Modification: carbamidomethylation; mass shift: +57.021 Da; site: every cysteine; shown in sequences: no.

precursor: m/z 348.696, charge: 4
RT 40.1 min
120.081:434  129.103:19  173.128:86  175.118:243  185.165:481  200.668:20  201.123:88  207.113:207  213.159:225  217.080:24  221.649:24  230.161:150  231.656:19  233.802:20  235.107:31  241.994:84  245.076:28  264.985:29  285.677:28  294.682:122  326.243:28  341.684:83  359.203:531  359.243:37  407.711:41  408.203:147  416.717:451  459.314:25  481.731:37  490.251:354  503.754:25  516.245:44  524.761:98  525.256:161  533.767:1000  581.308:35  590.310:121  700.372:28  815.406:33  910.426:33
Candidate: LVLSFDEEKRR
Match confidence: 99%
Formula: C61H102N18O19
Calculated mass: 1390.7569 Da
Organism: Homo sapiens
Observed mass: 1390.755 Da
Interpreted peaks:
m/z 175.118: y1
m/z 459.314: y3
m/z 230.161: y3²⁺
m/z 294.682: y4²⁺
m/z 359.203: y5²⁺
m/z 416.717: y6²⁺
m/z 490.251: y7²⁺
m/z 533.767: y8²⁺
m/z 590.310: y9²⁺
m/z 213.159: b2
m/z 326.243: b3
m/z 221.649: y3-NH3²⁺
m/z 285.677: y4-H2O²⁺
m/z 700.372: y5-NH3
m/z 815.406: y6-NH3
m/z 407.711: y6-H2O²⁺
m/z 408.203: y6-NH3²⁺
m/z 524.761: y8-H2O²⁺
m/z 525.256: y8-NH3²⁺
m/z 581.308: y9-H2O²⁺
m/z 185.165: a2
m/z 173.128: int(LS-CO)
m/z 201.123: int(LS)
m/z 207.113: int(SF-CO)
m/z 217.080: int(DE-CO)
m/z 235.107: int(SF)
m/z 245.076: int(DE)
m/z 120.081: imm. F

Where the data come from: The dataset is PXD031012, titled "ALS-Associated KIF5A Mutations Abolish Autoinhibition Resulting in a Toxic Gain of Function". Origin (species): Homo sapiens. Sample conditions: strain: SK-N-AS; material: cell lysate; treatment: anti-V5 immunoprecipitation; time: 24 h after transfection; extract: V5 immunoprecipitate eluate; method: nanoLC C18, positive mode, DDA, Q Exactive. Digestion was done with trypsin.